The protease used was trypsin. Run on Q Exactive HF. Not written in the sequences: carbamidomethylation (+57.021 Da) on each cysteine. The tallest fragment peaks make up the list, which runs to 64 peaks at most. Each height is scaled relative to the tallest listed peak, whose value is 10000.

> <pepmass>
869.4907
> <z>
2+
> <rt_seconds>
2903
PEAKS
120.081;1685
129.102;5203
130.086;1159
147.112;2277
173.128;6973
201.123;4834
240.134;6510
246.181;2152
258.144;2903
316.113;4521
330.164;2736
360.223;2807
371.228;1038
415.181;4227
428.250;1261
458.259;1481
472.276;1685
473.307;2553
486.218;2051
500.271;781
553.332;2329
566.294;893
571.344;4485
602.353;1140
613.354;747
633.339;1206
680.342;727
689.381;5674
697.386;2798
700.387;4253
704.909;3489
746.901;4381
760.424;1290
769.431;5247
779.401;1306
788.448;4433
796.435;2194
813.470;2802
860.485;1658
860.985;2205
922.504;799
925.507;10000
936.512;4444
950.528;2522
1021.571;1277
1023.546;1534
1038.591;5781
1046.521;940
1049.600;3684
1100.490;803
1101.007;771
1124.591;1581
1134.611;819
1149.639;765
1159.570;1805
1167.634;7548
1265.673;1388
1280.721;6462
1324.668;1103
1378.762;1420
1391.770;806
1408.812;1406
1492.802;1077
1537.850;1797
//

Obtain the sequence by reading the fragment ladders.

With m/z 869.4907 and charge 2+, the precursor has a neutral mass of 1736.967 Da.

y-ion series, C-terminus onward, starting at 19.018 (water plus a proton):
y1 147.112: +128.094 = K
y2 246.181: +99.069 = V
y3 360.223: +114.042 = N
y4 473.307: +113.084 = L/I
y5 602.353: +129.046 = E
y6 689.381: +87.028 = S
y7 788.448: +99.067 = V
y8 925.507: +137.059 = H
y9 1038.591: +113.084 = L/I
y10 1167.634: +129.043 = E
y11 1280.721: +113.087 = L/I
y12 1408.812: +128.091 = K
y13 1537.850: +129.038 = E
Whole peptide (MH+) minus the last y ion: 200.12 = tentatively L/I + S, or T + V, order unknown

b ions: N-terminus first, starting mass one proton (1.007):
b2 201.123: +200.116 = tentatively L/I + S, or T + V, order unknown
b3 330.164: +129.041 = E
b4 458.259: +128.095 = K
b5 571.344: +113.085 = L/I
b6 700.387: +129.043 = E
b7 813.470: +113.083 = L/I
b8 950.528: +137.058 = H
b9 1049.600: +99.072 = V
b11 1265.673: +216.073 = tentatively D + T, or E + S, order unknown
b12 1378.762: +113.089 = L/I
b13 1492.802: +114.040 = N
Beyond the last b ion, up to the whole peptide (MH+, less water): 227.16 = tentatively K + V, order unknown

Result: [gap 200.116]EKLELHVSELNVK, incomplete where a mass is shown. Leu and Ile weigh the same, so both are written L.

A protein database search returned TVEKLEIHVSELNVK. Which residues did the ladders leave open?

The gap of 200.116 is TV, calculated 200.116.
Calculated mass 1736.967 Da; observed 1736.967 Da.

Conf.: 99%
Fragment annotation: 147.112 -> y1 | 246.181 -> y2 | 360.223 -> y3 | 473.307 -> y4 | 602.353 -> y5 | 689.381 -> y6 | 788.448 -> y7 | 925.507 -> y8 | 1038.591 -> y9 | 1167.634 -> y10 | 1280.721 -> y11 | 1408.812 -> y12 | 704.909 -> y12++ | 1537.850 -> y13 | 769.431 -> y13++ | 201.123 -> b2 | 330.164 -> b3 | 458.259 -> b4 | 571.344 -> b5 | 700.387 -> b6 | 813.470 -> b7 | 950.528 -> b8 | 1049.600 -> b9 | 1265.673 -> b11 | 633.339 -> b11++ | 1378.762 -> b12 | 1492.802 -> b13 | 746.901 -> b13++ | 796.435 -> b14++ | 129.102 -> y1-H2O | 130.086 -> y1-NH3 | 1021.571 -> y9-NH3 | 760.424 -> y13-H2O++ | 553.332 -> b5-H2O | 173.128 -> a2 | 860.485 -> prec-H2O++ | 240.134 -> internal EK-H2O | 258.144 -> internal EK | 371.228 -> internal EKL | 500.271 -> internal EKLE | 860.985 -> prec-H2O++ 13C